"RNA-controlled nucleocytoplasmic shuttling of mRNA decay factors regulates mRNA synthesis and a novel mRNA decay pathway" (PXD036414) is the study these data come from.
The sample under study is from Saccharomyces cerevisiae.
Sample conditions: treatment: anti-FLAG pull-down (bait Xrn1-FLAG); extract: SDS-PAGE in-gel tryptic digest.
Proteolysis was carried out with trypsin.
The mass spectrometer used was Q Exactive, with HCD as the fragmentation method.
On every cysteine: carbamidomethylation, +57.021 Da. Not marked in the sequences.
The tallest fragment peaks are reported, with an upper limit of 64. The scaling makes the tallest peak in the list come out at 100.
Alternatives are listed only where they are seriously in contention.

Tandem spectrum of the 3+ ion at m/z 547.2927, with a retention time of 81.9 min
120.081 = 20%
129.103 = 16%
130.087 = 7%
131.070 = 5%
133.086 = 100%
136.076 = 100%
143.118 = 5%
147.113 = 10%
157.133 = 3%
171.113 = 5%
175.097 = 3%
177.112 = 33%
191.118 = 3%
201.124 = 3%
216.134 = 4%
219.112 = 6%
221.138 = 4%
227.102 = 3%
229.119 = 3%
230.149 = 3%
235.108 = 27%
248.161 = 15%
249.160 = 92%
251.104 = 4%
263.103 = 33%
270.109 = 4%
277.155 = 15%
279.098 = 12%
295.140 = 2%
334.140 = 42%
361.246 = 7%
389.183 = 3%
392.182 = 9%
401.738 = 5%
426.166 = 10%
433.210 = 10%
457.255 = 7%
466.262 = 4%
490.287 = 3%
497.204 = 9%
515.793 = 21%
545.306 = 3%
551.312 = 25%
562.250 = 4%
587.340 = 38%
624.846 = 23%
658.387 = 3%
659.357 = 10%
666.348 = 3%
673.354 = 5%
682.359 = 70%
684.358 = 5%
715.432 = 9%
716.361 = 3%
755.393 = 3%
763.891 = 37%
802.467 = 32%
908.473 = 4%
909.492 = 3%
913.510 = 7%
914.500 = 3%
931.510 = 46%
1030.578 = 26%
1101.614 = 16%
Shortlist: {"LYDFAVESKPEITK": "99%"}
Elemental formula: C76H118N16O24
Intensity explained: 80%
Bonds covered: 13 of 13
From protein: Sister chromatid cohesion protein PDS5 (PDS5, Q04264)
Residues the ladder does not order: none
Ion assignments: y1 (147.113) | y2 (248.161) | y3 (361.246) | y4 (490.287) | y5 (587.340) | y6 (715.432) | y7 (802.467) | y7++ (401.738) | y8 (931.510) | y8++ (466.262) | y9 (1030.578) | y9++ (515.793) | y10 (1101.614) | y10++ (551.312) | y11++ (624.846) | y12++ (682.359) | y13++ (763.891) | b2 (277.155) | b3 (392.182) | y1-H2O (129.103) | y1-NH3 (130.087) | y2-H2O (230.149) | y8-H2O++ (457.255) | y12-H2O++ (673.354) | a2 (249.160) | internal AV-CO (143.118) | internal AV (171.113) | internal FA-CO (191.118) | internal VE-CO (201.124) | internal SK (216.134) | internal FA (219.112) | internal PE (227.102) | internal VE (229.119) | internal DF-CO (235.108) | internal YD-CO (251.104) | internal DF (263.103) | internal YD (279.098) | internal DFA (334.140) | internal YDF (426.166) | internal DFAV (433.210) | internal YDFA (497.204) | F immonium (120.081) | Y immonium (136.076)